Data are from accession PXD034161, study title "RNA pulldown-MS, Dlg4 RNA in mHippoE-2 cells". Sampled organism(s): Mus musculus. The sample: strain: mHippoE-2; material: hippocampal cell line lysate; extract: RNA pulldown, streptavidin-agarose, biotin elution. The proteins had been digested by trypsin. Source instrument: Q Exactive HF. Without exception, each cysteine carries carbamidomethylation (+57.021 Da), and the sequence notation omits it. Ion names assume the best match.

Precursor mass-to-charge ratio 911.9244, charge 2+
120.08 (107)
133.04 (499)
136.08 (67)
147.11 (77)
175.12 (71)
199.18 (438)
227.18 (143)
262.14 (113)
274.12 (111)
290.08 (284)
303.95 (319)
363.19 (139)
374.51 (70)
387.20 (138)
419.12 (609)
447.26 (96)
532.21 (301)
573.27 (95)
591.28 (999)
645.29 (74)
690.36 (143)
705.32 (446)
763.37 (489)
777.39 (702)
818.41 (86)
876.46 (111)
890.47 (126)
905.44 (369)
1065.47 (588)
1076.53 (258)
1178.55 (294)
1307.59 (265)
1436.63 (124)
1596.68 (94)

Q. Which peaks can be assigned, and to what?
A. immonium C(cam) (133.04); y1 (147.11); a2 (199.18); b2 (227.18); y2 (262.14); LC internal (274.12); CE internal (290.08); y3 (363.19); b3 (387.20); CEE internal (419.12); LCEE internal (532.21); y5-H2O (573.27); y5 (591.28); b5 (645.29); y6 (705.32); y7 (818.41); y8 (905.44); y9 (1065.47); y10 (1178.55); y11 (1307.59); y12 (1436.63); y13 (1596.68)

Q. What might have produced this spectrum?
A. LLCEELCSLNPMTDK
Estimated confidence: 0.99